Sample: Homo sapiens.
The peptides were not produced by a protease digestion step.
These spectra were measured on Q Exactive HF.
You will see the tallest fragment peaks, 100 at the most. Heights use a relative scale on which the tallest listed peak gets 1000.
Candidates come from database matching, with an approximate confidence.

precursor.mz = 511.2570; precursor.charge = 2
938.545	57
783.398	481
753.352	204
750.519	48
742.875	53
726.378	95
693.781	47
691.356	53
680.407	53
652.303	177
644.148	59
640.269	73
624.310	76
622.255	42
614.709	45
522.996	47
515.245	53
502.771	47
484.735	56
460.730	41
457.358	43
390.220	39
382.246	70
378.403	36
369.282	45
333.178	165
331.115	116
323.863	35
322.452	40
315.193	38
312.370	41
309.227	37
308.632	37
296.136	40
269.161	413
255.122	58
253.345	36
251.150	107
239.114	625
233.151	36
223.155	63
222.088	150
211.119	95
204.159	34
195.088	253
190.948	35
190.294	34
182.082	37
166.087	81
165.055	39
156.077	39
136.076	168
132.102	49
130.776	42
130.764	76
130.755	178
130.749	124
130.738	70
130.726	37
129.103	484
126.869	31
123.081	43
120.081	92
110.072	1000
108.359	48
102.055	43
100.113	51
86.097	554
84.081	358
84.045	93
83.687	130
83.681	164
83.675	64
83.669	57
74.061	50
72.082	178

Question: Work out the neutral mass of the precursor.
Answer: Take the m/z, subtract 1.00728, multiply what remains by 2, and you get 1020.499 Da.

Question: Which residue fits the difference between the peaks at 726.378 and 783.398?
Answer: Measured gap 57.020 versus residue mass 57.021: a match to glycine (G).

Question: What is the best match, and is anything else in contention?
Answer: THGSEQLHL [0.99]

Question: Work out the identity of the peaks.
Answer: y1+ 132.102; y2+ 269.161; y3+ 382.246; y6+ 726.378; y7+ 783.398; y8++ 460.730; b2+ 239.114; b3+ 296.136; b6+ 640.269; b7+ 753.352; y2-H2O+ 251.150; b6-H2O+ 622.255; a1+ 74.061; a2+ 211.119; int HG 195.088; imm. E-H2O 84.045; imm. L/I 86.097; imm. E 102.055; imm. H 110.072

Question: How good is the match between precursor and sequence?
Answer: Expected m/z 511.2567; deviation +0.6 ppm.

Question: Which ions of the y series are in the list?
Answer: y1, y2, y3, y6, y7 and y8.

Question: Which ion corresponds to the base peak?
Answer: m/z 110.072 is labelled imm. H, which refers to the immonium ion of histidine.

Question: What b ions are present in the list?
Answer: b2, b3, b6 and b7.